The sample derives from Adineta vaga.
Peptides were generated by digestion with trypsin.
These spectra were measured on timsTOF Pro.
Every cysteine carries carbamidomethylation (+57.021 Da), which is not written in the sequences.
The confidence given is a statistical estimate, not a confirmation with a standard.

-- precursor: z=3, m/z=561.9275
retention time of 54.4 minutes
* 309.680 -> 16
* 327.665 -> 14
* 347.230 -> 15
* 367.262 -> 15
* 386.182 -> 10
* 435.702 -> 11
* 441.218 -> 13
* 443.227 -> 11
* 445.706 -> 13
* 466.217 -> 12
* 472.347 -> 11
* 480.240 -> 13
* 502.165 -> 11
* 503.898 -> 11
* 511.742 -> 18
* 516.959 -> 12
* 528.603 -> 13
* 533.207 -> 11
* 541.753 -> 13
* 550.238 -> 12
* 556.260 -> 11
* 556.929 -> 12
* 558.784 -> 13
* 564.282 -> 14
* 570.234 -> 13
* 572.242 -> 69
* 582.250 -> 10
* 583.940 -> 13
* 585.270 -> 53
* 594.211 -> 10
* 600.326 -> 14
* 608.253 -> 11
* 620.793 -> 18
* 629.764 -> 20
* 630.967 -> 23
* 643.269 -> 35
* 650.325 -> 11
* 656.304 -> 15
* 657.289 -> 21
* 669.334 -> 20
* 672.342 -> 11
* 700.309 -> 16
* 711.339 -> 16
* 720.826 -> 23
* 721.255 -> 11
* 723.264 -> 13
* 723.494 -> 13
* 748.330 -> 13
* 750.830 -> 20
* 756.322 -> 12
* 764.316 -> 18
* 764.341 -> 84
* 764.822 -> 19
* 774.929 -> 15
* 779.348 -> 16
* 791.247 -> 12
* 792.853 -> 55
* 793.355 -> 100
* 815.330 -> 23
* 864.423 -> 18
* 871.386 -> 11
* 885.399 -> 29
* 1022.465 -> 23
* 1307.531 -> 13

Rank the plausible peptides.
VGSEAAFHDISEYMK [99%]

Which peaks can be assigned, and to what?
y14^2 13C	793.355
y13^2	764.341
y14^2	792.853
y9^2	585.270
y7	885.399
y12^2	720.826
y8	1022.465
y5	657.289
y8^2	511.742
y10^2	620.793
y11^2	656.304
y3	441.218
precursor-NH3^3	556.260

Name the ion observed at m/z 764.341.
That peak, m/z 764.341, is y13^2: the last 13 residues (SEAAFHDISEYMK), charge 2+.

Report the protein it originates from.
Putative exosome complex component RRP41 (EDS130_LOCUS11635, A0A813P977, Adineta ricciae), residues 632 to 646 (other genes whose proteins hold it: 1).

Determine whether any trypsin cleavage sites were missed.
Missed sites: 0.